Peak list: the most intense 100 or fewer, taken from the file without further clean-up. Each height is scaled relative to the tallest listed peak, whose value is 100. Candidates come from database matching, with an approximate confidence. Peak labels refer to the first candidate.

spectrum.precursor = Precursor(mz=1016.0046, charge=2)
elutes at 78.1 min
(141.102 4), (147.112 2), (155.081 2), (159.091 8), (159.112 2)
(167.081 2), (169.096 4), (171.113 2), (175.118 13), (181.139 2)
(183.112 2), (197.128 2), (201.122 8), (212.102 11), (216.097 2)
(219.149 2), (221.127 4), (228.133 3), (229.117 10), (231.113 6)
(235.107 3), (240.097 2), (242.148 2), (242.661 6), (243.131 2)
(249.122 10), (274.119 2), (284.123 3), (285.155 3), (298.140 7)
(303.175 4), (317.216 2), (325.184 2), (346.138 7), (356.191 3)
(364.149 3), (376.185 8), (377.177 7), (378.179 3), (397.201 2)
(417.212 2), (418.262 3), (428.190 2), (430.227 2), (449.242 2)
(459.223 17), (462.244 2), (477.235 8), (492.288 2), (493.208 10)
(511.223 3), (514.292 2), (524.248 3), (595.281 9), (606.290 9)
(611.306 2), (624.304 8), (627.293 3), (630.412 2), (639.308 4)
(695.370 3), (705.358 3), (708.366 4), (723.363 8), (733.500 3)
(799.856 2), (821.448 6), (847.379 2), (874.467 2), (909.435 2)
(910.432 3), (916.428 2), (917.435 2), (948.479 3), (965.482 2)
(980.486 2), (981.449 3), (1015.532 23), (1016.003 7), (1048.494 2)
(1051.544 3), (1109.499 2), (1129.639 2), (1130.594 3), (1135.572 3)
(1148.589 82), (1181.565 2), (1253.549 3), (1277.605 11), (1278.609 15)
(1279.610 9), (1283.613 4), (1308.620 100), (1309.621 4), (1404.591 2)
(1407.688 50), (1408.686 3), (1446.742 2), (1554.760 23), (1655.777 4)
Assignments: {"175.118": "y(1)", "377.177": "y(3)", "524.248": "y(4)", "595.281": "y(5)", "708.366": "y(6)", "821.448": "y(7)", "1051.544": "y(9)", "1148.589": "y(10)", "1308.620": "y(11)", "1407.688": "y(12)", "1554.760": "y(13)", "229.117": "b(2)", "376.185": "b(3)", "477.235": "b(4)", "624.304": "b(5)", "723.363": "b(6)", "1130.594": "y(10)-H2O", "459.223": "b(4)-H2O", "606.290": "b(5)-H2O", "705.358": "b(6)-H2O", "201.122": "a(2)", "695.370": "a(6)", "221.127": "int. FT-CO", "231.113": "int. FT-H2O", "235.107": "int. FS", "243.131": "int. EI", "249.122": "int. FT", "346.138": "int. DFT-H2O", "364.149": "int. DFT", "378.179": "y(3) isotope", "1309.621": "y(11) isotope", "1408.686": "y(12) isotope"}
Hits:
  LDFTFVC(cam)PTEIIAFSN(deam)R (99%)
PTMs: carbamidomethylation on C7 and deamidation on N16
Elemental formula: C93H139N21O28S
Theoretical neutral mass: 2029.9819 Da
Mass error: +6.3 ppm
From protein: Peroxiredoxin-2 (PRDX2, P32119)
Residues: 45-61
Protein's organism: Homo sapiens
Precursor neutral mass: 2029.995 Da
Residues whose order the peaks leave open: L1-D2, T9-E10, S15-N16

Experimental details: The origin of the sample is Homo sapiens. Experimental condition: strain: HCA2-hTert; material: primary fibroblasts; genotype: wild type; treatment: heavy SILAC labeling (13C6 Arg, 13C6 Lys); time: 4 days of labeling; medium: SILAC MEM with 15% dialyzed FBS; setting: confluent quiescent culture; fraction: 6. Method used for fragmentation: HCD.